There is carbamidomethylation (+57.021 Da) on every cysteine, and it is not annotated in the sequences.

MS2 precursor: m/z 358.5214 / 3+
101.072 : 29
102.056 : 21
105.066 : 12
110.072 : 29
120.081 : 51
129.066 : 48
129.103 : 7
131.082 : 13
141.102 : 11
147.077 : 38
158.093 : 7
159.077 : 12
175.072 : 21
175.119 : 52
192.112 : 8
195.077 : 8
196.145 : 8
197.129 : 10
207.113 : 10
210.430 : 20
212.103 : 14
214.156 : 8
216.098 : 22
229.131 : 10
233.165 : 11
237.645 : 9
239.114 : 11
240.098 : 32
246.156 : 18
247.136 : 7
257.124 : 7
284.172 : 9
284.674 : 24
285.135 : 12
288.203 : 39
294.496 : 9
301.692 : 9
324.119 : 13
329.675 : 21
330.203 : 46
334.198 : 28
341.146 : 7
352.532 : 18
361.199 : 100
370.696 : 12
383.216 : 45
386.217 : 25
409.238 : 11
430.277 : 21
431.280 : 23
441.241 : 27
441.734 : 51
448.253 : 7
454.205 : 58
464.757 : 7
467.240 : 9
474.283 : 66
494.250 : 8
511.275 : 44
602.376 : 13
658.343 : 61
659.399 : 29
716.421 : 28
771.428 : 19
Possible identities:
#1 SSQLFQHAR (confident, 99%)
Mods: none
Backbone bonds with an ion: 7 of 8
Source protein: Zinc finger protein 383 (ZNF383, Q8NA42)
Position in protein: 294-302
Order not fixed by the main ion series: none
Explained peaks:
- 658.343: y(5)
- 175.119: y(1)
- 441.734: y(7)-NH3²⁺
- 120.081: imm F
- 383.216: y(3)
- 511.275: y(4)
- 147.077: a(2)
- 101.072: imm Q
- 110.072: imm H
- 386.217: y(6)²⁺
- 329.675: y(5)²⁺
- 175.072: b(2)
- 771.428: y(6)
- 246.156: y(2)
- 229.131: y(2)-NH3
- 494.250: y(4)-NH3
- 192.112: y(3)²⁺
- 158.093: y(1)-NH3

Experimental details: Taxonomy: Homo sapiens. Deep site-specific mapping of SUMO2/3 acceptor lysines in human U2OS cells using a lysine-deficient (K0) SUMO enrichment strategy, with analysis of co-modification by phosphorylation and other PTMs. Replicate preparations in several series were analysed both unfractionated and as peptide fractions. Recorded for this sample: strain: U2OS; material: cells; method: Q Exactive HF; fraction: F5. Protease: trypsin. Fragmentation used: HCD.